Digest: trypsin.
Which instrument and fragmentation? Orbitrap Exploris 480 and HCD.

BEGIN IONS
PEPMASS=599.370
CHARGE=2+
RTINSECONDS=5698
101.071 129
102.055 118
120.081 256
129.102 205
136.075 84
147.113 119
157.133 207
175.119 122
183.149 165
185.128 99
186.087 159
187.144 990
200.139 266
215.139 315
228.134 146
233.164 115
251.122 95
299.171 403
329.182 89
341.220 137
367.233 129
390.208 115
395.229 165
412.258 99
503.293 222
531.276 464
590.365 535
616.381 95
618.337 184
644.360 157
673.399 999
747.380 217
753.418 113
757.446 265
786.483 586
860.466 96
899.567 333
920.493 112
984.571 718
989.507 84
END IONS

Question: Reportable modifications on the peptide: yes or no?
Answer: Nope.

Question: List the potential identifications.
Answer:
1) QGLLLGIITGGR [0.99]

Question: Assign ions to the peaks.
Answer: 175.119 y1 +R, 390.208 y4 +TGG, 503.293 y5 +I, 616.381 y6 +I, 673.399 y7 +G, 786.483 y8 +L, 899.567 y9 +L, 186.087 b2 +QG, 299.171 b3 +L, 412.258 b4 +L, 395.229 b4-NH3, 101.071 a1, 590.365 prec-H2O^2+, 329.182 int(ITGG)
Probably mixed in: ALPKDALVEIEC(cam)IAVR/3 at m/z 599.67, with 185.128 b2, 618.337 y5, 747.380 y6, 860.466 y7, 989.507 y8